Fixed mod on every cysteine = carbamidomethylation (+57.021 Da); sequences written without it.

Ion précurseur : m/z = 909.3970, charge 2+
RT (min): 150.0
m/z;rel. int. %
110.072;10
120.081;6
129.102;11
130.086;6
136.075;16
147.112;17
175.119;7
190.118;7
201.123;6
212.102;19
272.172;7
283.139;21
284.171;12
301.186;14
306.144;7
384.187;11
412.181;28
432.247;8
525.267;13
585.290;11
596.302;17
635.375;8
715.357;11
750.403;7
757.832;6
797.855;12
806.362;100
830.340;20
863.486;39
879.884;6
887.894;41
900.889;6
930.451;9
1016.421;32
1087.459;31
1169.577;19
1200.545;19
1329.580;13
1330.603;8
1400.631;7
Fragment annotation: 110.07 [immonium H], 129.10 [y1-H2O], 130.09 [y1-NH3], 136.08 [immonium Y], 147.11 [y1], 212.10 [int(PN)], 283.14 [int(PNA)], 284.17 [y2], 412.18 [int(PNAE)], 525.27 [int(PNAEL)], 596.30 [int(PNAELA)], 757.83 [y12++], 797.86 [y13-NH3++], 806.36 [y13++], 830.34 [y6], 900.89 [precursor-NH3++], 1016.42 [y7], 1087.46 [y8], 1200.55 [y9], 1329.58 [y10], 1400.63 [y11]
Hits:
  (carb)-YPNAELAWCQEEHK [0.99]
Chemical formula: C79H112N22O26S | Share of listed intensity explained: 64% | Protein match: 2-oxoglutarate dehydrogenase complex component E1 (OGDH, Q02218) | Species: Homo sapiens | Precursor neutral mass: 1816.779 Da | Order not fixed by the main ion series: C9-E12

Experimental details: The biological material was derived from Homo sapiens. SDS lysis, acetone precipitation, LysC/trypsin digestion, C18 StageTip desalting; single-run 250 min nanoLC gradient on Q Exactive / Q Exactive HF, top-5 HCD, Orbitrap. Sample conditions: material: cell line; strain: 59M. The proteins were cleaved with trypsin. Peptide fragmentation: HCD.